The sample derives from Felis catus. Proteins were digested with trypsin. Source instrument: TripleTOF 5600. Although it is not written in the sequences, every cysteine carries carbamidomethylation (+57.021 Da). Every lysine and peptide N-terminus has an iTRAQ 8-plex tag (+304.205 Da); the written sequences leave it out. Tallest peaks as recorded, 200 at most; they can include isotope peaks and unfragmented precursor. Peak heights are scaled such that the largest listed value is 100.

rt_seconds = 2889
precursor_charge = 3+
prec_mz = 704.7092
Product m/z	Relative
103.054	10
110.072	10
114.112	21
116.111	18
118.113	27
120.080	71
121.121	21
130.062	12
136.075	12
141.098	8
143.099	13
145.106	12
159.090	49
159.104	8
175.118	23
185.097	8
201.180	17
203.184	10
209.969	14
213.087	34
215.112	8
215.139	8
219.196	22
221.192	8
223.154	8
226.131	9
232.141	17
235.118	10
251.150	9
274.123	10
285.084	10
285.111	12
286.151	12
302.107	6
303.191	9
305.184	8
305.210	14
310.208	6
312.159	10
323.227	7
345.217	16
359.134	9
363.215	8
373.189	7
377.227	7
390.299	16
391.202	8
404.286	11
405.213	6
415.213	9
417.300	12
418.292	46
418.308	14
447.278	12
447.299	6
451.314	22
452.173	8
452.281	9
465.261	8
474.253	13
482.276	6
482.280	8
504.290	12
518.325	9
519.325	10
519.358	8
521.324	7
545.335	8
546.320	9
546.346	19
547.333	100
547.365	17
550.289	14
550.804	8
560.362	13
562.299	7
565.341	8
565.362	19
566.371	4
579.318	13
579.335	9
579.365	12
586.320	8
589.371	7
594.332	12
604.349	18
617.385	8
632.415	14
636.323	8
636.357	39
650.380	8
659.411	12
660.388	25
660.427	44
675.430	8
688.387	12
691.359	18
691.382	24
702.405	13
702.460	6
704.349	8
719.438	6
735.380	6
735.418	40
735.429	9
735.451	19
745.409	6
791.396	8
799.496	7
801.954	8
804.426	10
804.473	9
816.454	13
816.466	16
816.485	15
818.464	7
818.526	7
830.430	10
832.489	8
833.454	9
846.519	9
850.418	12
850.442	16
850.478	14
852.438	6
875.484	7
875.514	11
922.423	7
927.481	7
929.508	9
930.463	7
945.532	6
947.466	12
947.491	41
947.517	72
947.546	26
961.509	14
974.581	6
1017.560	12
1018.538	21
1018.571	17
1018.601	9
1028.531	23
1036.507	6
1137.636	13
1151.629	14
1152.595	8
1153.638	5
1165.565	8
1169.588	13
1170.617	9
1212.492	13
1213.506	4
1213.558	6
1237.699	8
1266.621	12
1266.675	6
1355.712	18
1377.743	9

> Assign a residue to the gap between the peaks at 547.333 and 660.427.
The residue matching the gap of 113.094 is leucine or isoleucine (L/I), residue mass 113.084.

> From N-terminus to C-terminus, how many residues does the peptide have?
A total of 16 residues.

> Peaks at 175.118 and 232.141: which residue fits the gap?
Observed 57.023, residue mass 57.021, matched to glycine (G).

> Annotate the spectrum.
y1+ +R	175.118
y2+ +G	232.141
y4+ +HI	482.280
y5+ +P	579.335
y6+ +G	636.357
y7+ +V	735.429
y8+ +D	850.442
y9+ +P	947.517
y9++	474.253
y12+ +DGF	1266.621
b1+ +L	418.292
b2+ +E	547.333
b3+ +I	660.427
b4+ +W	846.519
b6+ +DG	1018.538
y2-NH3+	215.112
y4-NH3+	465.261
y5-NH3+	562.299
y9-H2O+	929.508
y9-NH3+	930.463
a1+	390.299
a3+	632.415
internal-WDG	359.134
immonium H	110.072
immonium W	159.090
cleaved tag	305.210
reporter ion	114.112
reporter ion	116.111
reporter ion	118.113
reporter ion	121.121

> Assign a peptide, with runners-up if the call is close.
1) LEIWDGFPDVGPHIGR: 0.99